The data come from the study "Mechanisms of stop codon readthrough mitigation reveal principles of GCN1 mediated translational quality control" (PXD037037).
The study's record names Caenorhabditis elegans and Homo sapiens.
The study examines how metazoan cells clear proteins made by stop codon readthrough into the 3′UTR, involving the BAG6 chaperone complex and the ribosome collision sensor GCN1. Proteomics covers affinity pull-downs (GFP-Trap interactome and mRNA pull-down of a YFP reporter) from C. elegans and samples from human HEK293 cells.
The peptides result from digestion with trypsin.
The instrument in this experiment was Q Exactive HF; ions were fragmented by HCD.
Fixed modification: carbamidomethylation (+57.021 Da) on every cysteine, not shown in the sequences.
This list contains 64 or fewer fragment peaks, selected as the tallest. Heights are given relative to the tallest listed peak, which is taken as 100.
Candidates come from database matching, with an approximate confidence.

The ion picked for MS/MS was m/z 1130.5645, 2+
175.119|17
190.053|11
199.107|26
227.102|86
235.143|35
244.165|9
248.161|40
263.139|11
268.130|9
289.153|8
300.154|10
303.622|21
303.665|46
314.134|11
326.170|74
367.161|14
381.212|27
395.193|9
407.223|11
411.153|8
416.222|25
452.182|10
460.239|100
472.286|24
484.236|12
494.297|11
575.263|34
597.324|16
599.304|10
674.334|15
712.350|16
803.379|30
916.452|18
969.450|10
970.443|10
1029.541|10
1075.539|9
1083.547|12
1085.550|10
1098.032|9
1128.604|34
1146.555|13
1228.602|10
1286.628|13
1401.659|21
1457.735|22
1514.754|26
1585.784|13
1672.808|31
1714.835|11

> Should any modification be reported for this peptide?
Modifications to report: none.

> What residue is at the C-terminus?
Lysine, K.

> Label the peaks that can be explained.
  248.161 y2
  460.239 y4
  575.263 y5
  674.334 y6
  803.379 y7
  916.452 y8
  1029.541 y9
  1286.628 y11
  1401.659 y12
  1514.754 y13
  1585.784 y14
  1672.808 y15
  263.139 b2
  1457.735 b13
  235.143 a2
  300.154 internal-ALD
  314.134 internal-PDT
  326.170 internal-VPE
  484.236 internal-PEVSA
  597.324 internal-PEVSAL

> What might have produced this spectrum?
YVPEVSALDQEIIEVDPDTK (99%)